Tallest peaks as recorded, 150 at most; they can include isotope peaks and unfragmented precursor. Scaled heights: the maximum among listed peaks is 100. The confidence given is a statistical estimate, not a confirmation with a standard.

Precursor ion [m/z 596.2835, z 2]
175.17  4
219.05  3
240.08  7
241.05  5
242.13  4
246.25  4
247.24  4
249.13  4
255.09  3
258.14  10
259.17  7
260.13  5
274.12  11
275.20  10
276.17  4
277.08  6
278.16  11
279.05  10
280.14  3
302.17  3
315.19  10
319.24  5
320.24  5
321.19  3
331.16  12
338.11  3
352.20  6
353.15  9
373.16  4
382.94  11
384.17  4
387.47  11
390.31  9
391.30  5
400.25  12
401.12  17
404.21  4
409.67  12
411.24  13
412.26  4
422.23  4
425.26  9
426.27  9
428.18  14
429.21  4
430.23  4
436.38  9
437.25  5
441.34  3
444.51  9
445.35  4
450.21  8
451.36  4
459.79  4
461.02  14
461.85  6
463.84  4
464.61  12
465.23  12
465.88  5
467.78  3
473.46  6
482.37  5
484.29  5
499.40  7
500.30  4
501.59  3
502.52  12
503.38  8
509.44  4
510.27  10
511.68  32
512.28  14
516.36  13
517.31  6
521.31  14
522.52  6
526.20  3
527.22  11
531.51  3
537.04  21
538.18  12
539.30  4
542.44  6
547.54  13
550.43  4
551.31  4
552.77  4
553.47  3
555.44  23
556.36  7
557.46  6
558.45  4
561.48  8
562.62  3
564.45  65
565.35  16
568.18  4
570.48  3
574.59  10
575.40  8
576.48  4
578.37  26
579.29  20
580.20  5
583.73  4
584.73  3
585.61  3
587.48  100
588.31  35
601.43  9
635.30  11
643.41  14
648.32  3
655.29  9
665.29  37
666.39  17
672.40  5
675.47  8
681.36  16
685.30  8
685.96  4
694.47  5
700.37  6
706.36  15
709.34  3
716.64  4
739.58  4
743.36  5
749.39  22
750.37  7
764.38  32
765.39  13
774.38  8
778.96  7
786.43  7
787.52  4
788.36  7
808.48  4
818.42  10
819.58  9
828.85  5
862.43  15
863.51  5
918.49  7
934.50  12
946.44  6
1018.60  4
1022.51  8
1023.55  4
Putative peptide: C[Carbamidomethyl]PGLVQTNM[Oxidation]R
Certainty: 0.99
Mods: carbamidomethylation on C1 and oxidation on M9
Chemical formula: C47H82N16O16S2
Monoisotopic mass: 1190.5536 Da
Precursor mass error: -1.0 ppm
Matched intensity: 25%
Bonds covered: 8 of 9
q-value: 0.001
Taxon: Trypanosoma brucei
Observed mass: 1190.552 Da
What each peak is:
y1	175.17
b2-H2O	240.08
b2	258.14
b3	315.19
y6++	382.94
a4	400.25
b4	428.18
b4 isotope	429.21
y3	436.38
y9++	516.36
b5	527.22
y4	537.04
p-H2O++	587.48
b6	655.29
y5	665.29
y5 isotope	666.39
y6	764.38
y6 isotope	765.39
y8	934.50

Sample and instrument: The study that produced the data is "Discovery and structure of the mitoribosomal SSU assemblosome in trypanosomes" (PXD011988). Taxon: Trypanosoma brucei brucei TREU927. Experimental condition: strain: TREU927; material: affinity-purified mitoribosomal small subunit assembly intermediate. Proteins were subjected to digestion with trypsin. The mass spectrometer was LTQ Orbitrap Elite. Fragment m/z values are accurate only to about 0.5.